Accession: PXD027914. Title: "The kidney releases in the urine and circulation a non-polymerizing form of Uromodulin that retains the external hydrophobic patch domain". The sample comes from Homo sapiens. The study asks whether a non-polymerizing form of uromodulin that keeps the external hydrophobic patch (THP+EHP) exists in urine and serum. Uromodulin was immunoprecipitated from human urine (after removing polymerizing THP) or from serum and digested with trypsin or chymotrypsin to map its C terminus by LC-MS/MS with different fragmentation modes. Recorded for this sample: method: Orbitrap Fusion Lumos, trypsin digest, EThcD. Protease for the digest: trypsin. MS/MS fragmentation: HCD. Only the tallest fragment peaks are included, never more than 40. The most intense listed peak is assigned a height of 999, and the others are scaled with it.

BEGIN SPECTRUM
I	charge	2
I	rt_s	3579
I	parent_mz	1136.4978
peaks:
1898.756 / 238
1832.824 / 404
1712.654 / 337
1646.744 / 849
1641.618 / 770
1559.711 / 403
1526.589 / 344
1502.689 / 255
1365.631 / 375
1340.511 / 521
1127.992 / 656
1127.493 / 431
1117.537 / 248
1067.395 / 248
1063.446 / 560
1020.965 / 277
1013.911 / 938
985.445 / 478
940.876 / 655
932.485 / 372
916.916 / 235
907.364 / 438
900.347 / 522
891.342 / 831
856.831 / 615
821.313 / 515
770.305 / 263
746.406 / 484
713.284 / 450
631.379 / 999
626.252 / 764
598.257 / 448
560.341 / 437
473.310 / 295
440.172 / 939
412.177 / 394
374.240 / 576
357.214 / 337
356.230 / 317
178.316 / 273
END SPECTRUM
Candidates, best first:
1) AC[+57.0215]AHWSGHC[+57.0215]C[+57.0215]LWDASVQVK [0.99]
Modifications: carbamidomethylation on C2, carbamidomethylation on C9 and carbamidomethylation on C10
Monoisotopic mass: 2270.9772 Da
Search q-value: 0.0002
From protein: Uromodulin (UMOD, P07911)
Protein's organism: Homo sapiens
Neutral mass: 2270.981 Da
Stretches of unproven order: A1-C2, C10-L11
Interpreted peaks: 356.230 y3-H2O; 357.214 y3-NH3; 374.240 y3; 412.177 a4; 440.172 b4; 473.310 y4; 560.341 y5; 598.257 a5; 626.252 b5; 631.379 y6; 713.284 b6; 746.406 y7; 770.305 b7; 821.313 b13(2+); 856.831 b14(2+); 891.342 b15-H2O(2+); 900.347 b15(2+); 907.364 b8; 916.916 y15(2+); 932.485 y8; 940.876 b16-H2O(2+); 985.445 y16(2+); 1013.911 b17(2+); 1020.965 y17(2+); 1063.446 b18(2+); 1067.395 b9; 1127.493 p-H2O(2+); 1127.992 p-NH3(2+); 1340.511 b11; 1365.631 y11; 1502.689 y12; 1526.589 b12; 1559.711 y13; 1641.618 b13; 1646.744 y14; 1712.654 b14; 1832.824 y15; 1898.756 b16